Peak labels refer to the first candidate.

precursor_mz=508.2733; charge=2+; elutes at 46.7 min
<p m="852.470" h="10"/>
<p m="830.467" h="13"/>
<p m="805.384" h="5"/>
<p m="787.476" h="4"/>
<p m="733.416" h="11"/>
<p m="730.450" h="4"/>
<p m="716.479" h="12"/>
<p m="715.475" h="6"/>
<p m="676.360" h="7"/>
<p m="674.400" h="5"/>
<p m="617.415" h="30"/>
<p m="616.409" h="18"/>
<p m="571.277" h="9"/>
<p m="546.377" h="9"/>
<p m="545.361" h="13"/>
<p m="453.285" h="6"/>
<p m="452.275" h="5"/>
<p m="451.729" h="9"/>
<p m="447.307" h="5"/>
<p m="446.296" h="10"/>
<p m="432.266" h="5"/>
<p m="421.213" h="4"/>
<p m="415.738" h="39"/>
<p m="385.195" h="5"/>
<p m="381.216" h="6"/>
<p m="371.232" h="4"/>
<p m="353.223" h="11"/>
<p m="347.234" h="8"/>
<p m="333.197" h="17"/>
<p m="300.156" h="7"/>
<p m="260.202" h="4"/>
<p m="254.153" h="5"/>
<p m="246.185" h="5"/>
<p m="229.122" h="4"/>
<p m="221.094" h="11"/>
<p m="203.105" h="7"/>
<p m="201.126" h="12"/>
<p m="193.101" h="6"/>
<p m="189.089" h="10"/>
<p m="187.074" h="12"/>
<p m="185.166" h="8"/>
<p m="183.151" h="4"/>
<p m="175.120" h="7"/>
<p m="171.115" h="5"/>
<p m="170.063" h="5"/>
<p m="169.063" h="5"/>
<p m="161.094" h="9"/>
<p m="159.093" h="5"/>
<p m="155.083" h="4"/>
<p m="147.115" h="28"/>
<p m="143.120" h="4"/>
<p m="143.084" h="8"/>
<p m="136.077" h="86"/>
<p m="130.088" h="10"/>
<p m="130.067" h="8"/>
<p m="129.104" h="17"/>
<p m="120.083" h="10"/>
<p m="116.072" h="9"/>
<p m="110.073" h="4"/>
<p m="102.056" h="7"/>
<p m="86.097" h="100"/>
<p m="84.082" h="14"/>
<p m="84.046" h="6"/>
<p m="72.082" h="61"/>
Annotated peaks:
* 147.115 = y1
* 333.197 = y2
* 432.266 = y3
* 852.470 = y7
* 221.094 = b2
* 129.104 = y1-H2O
* 130.088 = y1-NH3
* 193.101 = a2
* 421.213 = internal GSYL
* 72.082 = Imm-V
* 84.082 = Imm-K-NH3
* 86.097 = Imm-L/I
* 136.077 = Imm-Y
* 159.093 = Imm-W
First choice: YGSYLVWK [0.75]

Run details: The sample originates from Homo sapiens. Experimental condition: strain: HK-2; material: cells. Proteins were digested with trypsin. Spectra were acquired by HCD fragmentation; the instrument was Q Exactive.